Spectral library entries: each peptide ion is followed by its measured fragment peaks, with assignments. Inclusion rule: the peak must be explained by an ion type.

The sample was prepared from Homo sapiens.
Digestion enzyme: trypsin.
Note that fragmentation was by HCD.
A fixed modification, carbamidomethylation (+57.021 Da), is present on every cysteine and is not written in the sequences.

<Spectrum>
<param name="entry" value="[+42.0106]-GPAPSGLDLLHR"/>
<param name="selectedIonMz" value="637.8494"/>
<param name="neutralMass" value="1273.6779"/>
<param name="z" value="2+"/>
<MZ>110.0719 157.0974 167.0812 169.0974 175.1196 185.0935 197.0931 224.1038 240.1350 242.1133 268.1295 312.1788 425.2578 470.2263 538.3491 653.3781 766.4653 823.4866 910.5140 989.5543 990.5439 1007.5706</MZ>
<int>15 85 14 34 147 34 999 26 115 26 194 96 75 53 321 164 29 129 184 83 33 863</int>
<assignment>"imm. H" "internal-PS-CO" "internal-PS-H2O" "a2" "y1" "internal-PS" "b2" "internal-PSG-H2O" "a3" "internal-PSG" "b3" "y2" "y3" "internal-PSGLD" "y4" "y5" "y6" "y7" "y8" "y9-H2O" "y9-NH3" "y9"</assignment>
</Spectrum>
Match confidence: high, 99%

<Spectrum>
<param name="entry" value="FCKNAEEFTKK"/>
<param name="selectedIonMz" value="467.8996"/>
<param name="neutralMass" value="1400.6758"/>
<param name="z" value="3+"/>
<MZ>101.1079 102.0555 120.0812 129.1026 130.0865 133.0432 147.1130 173.0926 186.0871 201.0874 212.1399 230.1502 241.0818 249.1236 257.1973 259.0929 262.1653 275.2082 280.1114 289.1332 308.1066 311.1446 317.6820 326.6873 358.2452 366.6606 375.6657 376.2561 377.2186 382.2032 403.1759 418.8769 426.7257 436.2023 443.2255 461.8965 462.2281 474.2122 483.7486 505.3135 523.3247 538.7918 539.2863 547.7965 550.2460 618.8068 619.3030 621.2828 627.8122 634.3577 652.3679 750.3239 763.3986 781.4101 852.4501 879.3706 948.4796 966.4904</MZ>
<int>13 97 999 516 85 26 125 16 14 19 27 89 12 12 19 13 28 63 26 46 72 19 56 17 10 12 24 64 15 28 21 11 12 10 18 18 30 15 14 18 112 24 28 87 34 46 56 22 197 43 110 20 15 40 25 18 22 60</int>
<assignment>"imm. K" "imm. E" "imm. F" "y1-H2O" "y1-NH3" "imm. C(cam)" "y1" "internal-AE-CO" "internal-NA" "internal-AE" "internal-TK-H2O" "internal-TK" "internal-EE-H2O" "internal-FT" "y2-H2O" "internal-EE" "y4^2" "y2" "a2" "internal-CK" "b2" "b5^2" "y5-H2O^2" "y5^2" "y3-H2O" "b6-H2O^2" "b6^2" "y3" "internal-FTK" "y6-H2O^2" "internal-CKN" "y10^3" "y7^2" "b3" "internal-KNAE" "precursor-H2O^3" "precursor-NH3^3" "internal-CKNA" "y8^2" "y4-H2O" "y4" "y9-H2O^2" "y9-NH3^2" "y9^2" "b4" "y10-H2O^2" "y10-NH3^2" "b5" "y10^2" "y5-H2O" "y5" "b6" "y6-H2O" "y6" "y7" "b7" "y8-H2O" "y8"</assignment>
</Spectrum>
Match confidence: high, 99%

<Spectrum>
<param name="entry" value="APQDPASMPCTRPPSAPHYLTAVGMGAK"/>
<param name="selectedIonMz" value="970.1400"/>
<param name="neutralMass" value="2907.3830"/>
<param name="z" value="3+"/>
<MZ>226.1180 244.0934 256.1294 275.1718 297.1544 341.1446 395.1598 406.2129 412.1826 463.2315 509.2331 562.2994 633.3333 734.3885 780.3331 798.3357 1010.5311 1056.0291 1121.5457 1165.0531 1244.6388 1249.1193 1306.6086 1370.6556 1596.7987</MZ>
<int>247 74 78 151 47 778 53 49 927 343 49 87 52 76 42 187 84 620 134 143 78 999 244 54 62</int>
<assignment>"internal-PQ" "internal-QD" "internal-PAS" "y3" "b3" "internal-PQD" "b4-NH3" "y4" "b4" "y5" "b5" "y6" "y7" "y8" "b8-H2O" "b8" "y10" "y20^2" "y21^2" "y22^2" "y12" "y24^2" "y25^2" "y26^2" "y16"</assignment>
</Spectrum>
Match confidence: high, 99%

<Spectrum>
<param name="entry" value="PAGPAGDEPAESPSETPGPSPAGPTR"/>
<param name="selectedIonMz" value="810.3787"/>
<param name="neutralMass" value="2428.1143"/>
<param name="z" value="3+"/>
<MZ>155.0817 157.0974 167.0819 169.0975 185.0922 226.1182 242.1135 296.1249 298.1407 299.6694 314.1357 318.1286 339.1665 341.1461 391.7110 394.2071 430.2405 451.2295 468.7476 470.1871 519.2713 566.2530 598.3293 666.8341 677.2852 685.3585 695.2995 782.4146 839.4365 863.3856 936.4875 992.4300 1037.5328 1079.4692 1235.5968</MZ>
<int>48 51 57 75 101 112 47 102 88 130 57 30 59 30 156 108 87 29 220 54 71 119 218 34 61 61 181 186 272 124 999 170 105 137 48</int>
<assignment>"internal-GP" "internal-SP-CO" "internal-SP-H2O" "b2" "internal-SP" "b3" "internal-GPS" "internal-ESP-H2O" "internal-EPA" "y6^2" "internal-ESP" "internal-SET" "internal-PGPS" "internal-PAGD" "y8^2" "b5" "y4" "b6" "y10^2" "internal-PAGDE" "y11^2" "b7" "y6" "y14-H2O^2" "b8-H2O" "y7" "b8" "y8" "y9" "b10" "y10" "b11" "y11" "b12" "y13-H2O"</assignment>
</Spectrum>
Match confidence: high, 99%